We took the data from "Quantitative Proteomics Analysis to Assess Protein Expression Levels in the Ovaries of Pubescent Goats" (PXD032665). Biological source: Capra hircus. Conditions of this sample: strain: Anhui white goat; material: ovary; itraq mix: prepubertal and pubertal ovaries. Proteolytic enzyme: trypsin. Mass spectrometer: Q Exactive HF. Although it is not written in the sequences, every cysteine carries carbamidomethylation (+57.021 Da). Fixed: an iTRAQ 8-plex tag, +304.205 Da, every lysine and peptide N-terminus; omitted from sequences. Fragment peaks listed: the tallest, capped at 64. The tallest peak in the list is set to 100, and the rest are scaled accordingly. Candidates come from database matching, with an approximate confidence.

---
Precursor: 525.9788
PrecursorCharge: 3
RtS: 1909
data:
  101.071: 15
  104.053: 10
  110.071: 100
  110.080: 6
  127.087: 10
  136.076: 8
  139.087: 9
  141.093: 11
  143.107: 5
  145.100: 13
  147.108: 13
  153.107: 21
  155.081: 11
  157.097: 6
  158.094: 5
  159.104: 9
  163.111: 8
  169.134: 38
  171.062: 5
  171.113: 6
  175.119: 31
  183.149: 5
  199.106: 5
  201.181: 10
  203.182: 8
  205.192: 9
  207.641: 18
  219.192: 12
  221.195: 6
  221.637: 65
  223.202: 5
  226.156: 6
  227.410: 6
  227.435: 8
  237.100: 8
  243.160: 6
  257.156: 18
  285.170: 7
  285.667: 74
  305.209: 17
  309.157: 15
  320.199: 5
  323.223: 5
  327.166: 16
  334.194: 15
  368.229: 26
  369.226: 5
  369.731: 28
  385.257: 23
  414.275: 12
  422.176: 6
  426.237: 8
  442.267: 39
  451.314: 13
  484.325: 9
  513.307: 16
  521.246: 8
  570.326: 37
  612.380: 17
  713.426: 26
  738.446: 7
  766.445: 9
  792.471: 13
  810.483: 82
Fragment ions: 110.071 -> imm. H, 810.483 -> y7, 285.667 -> b3++, 221.637 -> b1++, 442.267 -> b1, 570.326 -> b3, 175.119 -> y1, 368.229 -> y3-NH3, 713.426 -> y6, 385.257 -> y3, 257.156 -> b2++, 612.380 -> y5, 305.209 -> whole tag, 513.307 -> b2, 327.166 -> internal PTQ, 334.194 -> b4++, 101.071 -> imm. Q, 792.471 -> y7-H2O, 414.275 -> a1, 155.081 -> internal GP, 127.087 -> internal GP-CO, 766.445 -> b5, 484.325 -> y4, 171.113 -> internal PT-CO, 158.094 -> y1-NH3, 199.106 -> internal PT
Interpretation: HAGPVPTQVPLR [99%]
Mods: only the fixed ones; Monoisotopic mass: 1574.9200 Da; Error: -3.4 ppm; Share of listed intensity explained: 65%; Cleavages seen: 10 of 11; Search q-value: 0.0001; Measured neutral mass: 1574.915 Da; Stretches of unproven order: P10-L11